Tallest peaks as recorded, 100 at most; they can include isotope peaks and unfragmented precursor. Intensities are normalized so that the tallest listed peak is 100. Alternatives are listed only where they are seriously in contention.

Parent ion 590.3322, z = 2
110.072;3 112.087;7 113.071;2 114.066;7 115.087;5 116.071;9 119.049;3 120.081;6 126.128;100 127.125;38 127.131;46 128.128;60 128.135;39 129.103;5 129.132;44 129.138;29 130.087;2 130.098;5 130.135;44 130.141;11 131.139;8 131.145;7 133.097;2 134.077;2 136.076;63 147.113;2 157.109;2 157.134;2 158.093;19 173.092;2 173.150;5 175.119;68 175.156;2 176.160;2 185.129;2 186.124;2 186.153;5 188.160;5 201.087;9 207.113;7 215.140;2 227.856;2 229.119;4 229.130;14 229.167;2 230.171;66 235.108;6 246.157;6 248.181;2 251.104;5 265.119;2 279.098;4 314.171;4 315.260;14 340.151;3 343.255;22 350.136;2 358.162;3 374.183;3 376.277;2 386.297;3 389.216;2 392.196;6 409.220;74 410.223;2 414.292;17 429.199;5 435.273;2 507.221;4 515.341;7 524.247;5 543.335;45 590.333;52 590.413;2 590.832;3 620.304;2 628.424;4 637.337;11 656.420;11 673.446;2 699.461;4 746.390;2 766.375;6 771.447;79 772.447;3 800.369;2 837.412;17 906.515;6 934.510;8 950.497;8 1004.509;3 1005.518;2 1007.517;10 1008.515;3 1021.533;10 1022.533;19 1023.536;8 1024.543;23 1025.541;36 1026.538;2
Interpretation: (tmt)-LAEIDYAR
Match probability: 99%
Chemical formula: C50[13C]4H87N12[15N]O16
Monoisotopic mass: 1178.6498 Da
Mass error: +0.0 ppm
Intensity explained: 83%
Cleavages seen: 7 of 7
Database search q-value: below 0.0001
Protein match: Regulatory protein zeste (Dmel\CG3548, Q9W140)
Organism: Drosophila melanogaster
Neutral mass: 1178.650 Da
Annotated peaks: {"112.09": "imm(R-NH3)", "126.13": "tag reporter", "127.13": "tag reporter", "127.13": "tag reporter", "128.13": "tag reporter", "128.14": "tag reporter", "129.13": "tag reporter", "129.14": "tag reporter", "130.14": "tag reporter", "130.14": "tag reporter", "131.14": "tag reporter", "131.15": "tag reporter", "136.08": "imm(Y)", "157.11": "y1-H2O+", "158.09": "y1-NH3+", "173.09": "AE-CO internal", "175.12": "y1+", "201.09": "AE internal", "207.11": "YA-CO internal", "229.12": "ID internal", "229.13": "y2-NH3+", "230.17": "tag ion", "235.11": "YA internal", "246.16": "y2+", "251.10": "DY-CO internal", "279.10": "DY internal", "314.17": "AEI internal", "315.26": "a1+", "340.15": "EID-H2O internal", "343.26": "b1+", "350.14": "DYA internal", "358.16": "EID internal", "386.30": "a2+", "392.20": "y3-NH3+", "409.22": "y3+", "410.22": "y3+ iso1", "414.29": "b2+", "429.20": "AEID internal", "507.22": "y4-NH3+", "515.34": "a3+", "524.25": "y4+", "543.34": "b3+", "590.33": "precursor++", "590.83": "precursor++ iso1", "620.30": "y5-NH3+", "628.42": "a4+", "637.34": "y5+", "656.42": "b4+", "766.38": "y6+", "771.45": "b5+", "772.45": "b5+ iso1", "837.41": "y7+", "906.52": "a6+", "934.51": "b6+"}

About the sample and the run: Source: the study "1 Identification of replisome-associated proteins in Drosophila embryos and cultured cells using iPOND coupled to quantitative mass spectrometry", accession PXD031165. Source organism: Drosophila melanogaster. Conditions of this sample: extract: iPOND streptavidin pull-down of EdU-labelled nascent chromatin; multiplexed conditions: EdU pulse and thymidine chase replicates. Cleaved with trypsin. Dissociation method: HCD.